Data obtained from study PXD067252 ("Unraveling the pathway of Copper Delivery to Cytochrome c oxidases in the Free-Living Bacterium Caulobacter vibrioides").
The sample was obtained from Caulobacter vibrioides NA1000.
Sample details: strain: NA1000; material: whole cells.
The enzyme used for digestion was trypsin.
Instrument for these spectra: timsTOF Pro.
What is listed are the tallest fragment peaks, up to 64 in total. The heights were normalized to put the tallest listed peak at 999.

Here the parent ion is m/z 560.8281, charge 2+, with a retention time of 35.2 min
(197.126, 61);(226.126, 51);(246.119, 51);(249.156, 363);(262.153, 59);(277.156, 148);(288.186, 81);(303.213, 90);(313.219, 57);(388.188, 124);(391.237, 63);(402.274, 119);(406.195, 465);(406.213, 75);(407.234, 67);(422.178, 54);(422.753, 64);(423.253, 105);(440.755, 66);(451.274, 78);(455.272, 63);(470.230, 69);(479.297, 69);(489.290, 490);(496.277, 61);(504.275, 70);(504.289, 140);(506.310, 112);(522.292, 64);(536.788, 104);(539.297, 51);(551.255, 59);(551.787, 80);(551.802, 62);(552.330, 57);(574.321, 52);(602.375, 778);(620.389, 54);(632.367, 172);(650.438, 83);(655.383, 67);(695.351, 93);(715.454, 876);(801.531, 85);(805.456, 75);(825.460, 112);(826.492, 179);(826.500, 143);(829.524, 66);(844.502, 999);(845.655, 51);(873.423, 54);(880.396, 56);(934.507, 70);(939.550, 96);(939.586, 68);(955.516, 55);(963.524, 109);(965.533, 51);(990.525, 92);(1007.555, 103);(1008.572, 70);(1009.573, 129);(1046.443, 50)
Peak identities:
ion	m/z
y2 +KR	303.213
y3 +W	489.290
y4 +I	602.375
y5 +L	715.454
y6 +E	844.502
y6(2+)	422.753
y7 +Y	1007.555
y7(2+)	504.289
b2 +LY	277.156
b3 +E	406.195
b5 +LI	632.367
y6-H2O	826.492
y7-NH3	990.525
b3-H2O	388.188
a2	249.156
Likeliest peptide: LYELIWKR (99%)
Modified residues: none; Elemental formula: C55H85N13O12; Precursor mass error: -2.2 ppm; From protein: DNA topoisomerase 1 (topA, A0A0H3CA12); Residues: 373-380